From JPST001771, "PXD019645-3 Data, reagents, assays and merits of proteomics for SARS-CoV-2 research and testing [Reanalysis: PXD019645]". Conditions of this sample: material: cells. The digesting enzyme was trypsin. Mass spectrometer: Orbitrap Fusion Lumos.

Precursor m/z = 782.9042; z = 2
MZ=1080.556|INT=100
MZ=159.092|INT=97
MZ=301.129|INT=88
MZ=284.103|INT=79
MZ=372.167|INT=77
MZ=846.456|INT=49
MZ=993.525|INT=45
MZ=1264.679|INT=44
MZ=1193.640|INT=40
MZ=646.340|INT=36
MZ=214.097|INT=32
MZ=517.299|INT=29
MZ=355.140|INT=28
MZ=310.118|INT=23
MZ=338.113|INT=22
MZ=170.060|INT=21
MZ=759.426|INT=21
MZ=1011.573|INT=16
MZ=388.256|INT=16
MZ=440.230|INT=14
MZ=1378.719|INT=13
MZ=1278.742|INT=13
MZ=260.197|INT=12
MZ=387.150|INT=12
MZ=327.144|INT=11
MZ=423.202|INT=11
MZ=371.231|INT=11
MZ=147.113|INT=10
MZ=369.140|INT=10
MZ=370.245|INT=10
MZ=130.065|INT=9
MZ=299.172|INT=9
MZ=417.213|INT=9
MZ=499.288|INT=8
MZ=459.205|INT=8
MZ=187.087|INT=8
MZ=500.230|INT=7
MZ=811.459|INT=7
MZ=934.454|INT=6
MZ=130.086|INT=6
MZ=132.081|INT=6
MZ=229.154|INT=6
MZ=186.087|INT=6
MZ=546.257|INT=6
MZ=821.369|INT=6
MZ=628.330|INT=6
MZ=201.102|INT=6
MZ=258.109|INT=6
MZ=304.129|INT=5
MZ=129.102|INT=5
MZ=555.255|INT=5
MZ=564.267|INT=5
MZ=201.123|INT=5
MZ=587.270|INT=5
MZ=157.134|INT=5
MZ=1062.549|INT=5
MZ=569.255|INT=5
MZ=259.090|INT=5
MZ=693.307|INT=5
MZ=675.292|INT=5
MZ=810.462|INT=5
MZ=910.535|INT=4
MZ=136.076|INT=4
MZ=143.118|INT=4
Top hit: WNALSFSIEEQLK - 99%
Mods: none
Chemical formula: C72H109N17O22
Calculated monoisotopic mass: 1563.7933 Da
Precursor error: +0.3 ppm
Explained intensity: 76%
Precursor neutral mass: 1563.794 Da
Residues the ladder does not order: none
Labelled peaks: y9+ at 1080.556, W immonium at 159.092, b2+ at 301.129, b2-NH3+ at 284.103, b3+ at 372.167, y7+ at 846.456, y8+ at 993.525, y11+ at 1264.679, y10+ at 1193.640, y5+ at 646.340, y4+ at 517.299, b3-NH3+ at 355.140, y6+ at 759.426, y3+ at 388.256, y12+ at 1378.719, y2+ at 260.197, EEQ internal at 387.150, y3-NH3+ at 371.231, y1+ at 147.113, EEQ-H2O internal at 369.140, y3-H2O+ at 370.245, NAL internal at 299.172, y4-H2O+ at 499.288, SIEE internal at 459.205, y1-NH3+ at 130.086, NA internal at 186.087, y5-H2O+ at 628.330, EQ internal at 258.109, y1-H2O+ at 129.102, b5-NH3+ at 555.255, LS internal at 201.123, y9-H2O+ at 1062.549, EE internal at 259.090